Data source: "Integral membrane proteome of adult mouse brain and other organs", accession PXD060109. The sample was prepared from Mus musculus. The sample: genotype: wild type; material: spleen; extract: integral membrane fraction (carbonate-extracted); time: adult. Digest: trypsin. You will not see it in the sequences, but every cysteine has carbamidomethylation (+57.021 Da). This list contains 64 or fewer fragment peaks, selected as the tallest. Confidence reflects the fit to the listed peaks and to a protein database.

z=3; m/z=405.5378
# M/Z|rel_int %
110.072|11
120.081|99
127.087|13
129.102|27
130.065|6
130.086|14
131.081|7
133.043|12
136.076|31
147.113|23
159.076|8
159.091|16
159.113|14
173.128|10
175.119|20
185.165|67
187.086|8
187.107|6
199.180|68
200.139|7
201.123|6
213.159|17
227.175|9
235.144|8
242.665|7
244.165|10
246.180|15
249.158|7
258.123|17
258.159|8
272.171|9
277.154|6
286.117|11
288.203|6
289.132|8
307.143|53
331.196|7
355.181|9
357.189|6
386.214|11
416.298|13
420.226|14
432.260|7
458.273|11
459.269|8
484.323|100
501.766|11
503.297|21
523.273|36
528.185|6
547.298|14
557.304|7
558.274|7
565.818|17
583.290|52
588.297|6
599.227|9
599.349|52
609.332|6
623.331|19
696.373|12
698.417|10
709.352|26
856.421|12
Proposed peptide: VSATFWHNPR (90%)
Elemental formula: C56H79N17O14
Calculated mass: 1213.5992 Da
Mass error: -6.3 ppm
Neutral mass: 1213.592 Da
Order taken from the database: A3-T4
Assignments: y(1) +R 175.119, y(2) +P 272.171, y(3) +N 386.214, y(4) +H 523.273, y(5) +W 709.352, y(5)^2 355.181, y(6) +F 856.421, y(9)^2 +SAT 558.274, b(2) +VS 187.107, a(2) 159.113, immonium H 110.072, immonium F 120.081, immonium W 159.091